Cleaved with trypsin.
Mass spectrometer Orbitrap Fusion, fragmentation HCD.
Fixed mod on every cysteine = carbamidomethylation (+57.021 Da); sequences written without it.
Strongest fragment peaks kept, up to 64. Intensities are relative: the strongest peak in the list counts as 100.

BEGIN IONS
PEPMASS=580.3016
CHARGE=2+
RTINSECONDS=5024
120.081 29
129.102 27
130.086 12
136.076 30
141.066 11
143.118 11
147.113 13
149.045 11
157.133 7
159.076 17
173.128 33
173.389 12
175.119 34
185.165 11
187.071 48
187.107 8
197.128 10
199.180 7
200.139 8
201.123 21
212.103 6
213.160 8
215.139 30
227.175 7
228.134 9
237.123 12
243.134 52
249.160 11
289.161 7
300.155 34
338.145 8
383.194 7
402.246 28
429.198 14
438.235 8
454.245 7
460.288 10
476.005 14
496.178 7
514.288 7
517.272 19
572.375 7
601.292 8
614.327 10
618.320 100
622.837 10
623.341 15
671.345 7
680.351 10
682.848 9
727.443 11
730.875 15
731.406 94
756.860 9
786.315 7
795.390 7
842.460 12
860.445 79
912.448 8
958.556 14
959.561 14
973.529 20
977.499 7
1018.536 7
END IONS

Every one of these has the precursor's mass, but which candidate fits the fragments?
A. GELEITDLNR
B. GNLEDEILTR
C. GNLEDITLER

Result: A, GELEITDLNR. Tally of matched b and y ions: 11 for A, 2 for B and 2 for C.

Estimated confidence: confident
Annotation: [(175.12, "y1"), (289.16, "y2"), (402.25, "y3"), (517.27, "y4"), (618.32, "y5"), (731.41, "y6"), (860.45, "y7"), (973.53, "y8"), (187.07, "b2"), (300.16, "b3"), (429.20, "b4"), (601.29, "y5-NH3"), (159.08, "a2"), (197.13, "internal IT-H2O"), (200.14, "internal LN-CO"), (215.14, "internal IT"), (228.13, "internal LN"), (243.13, "internal EL")]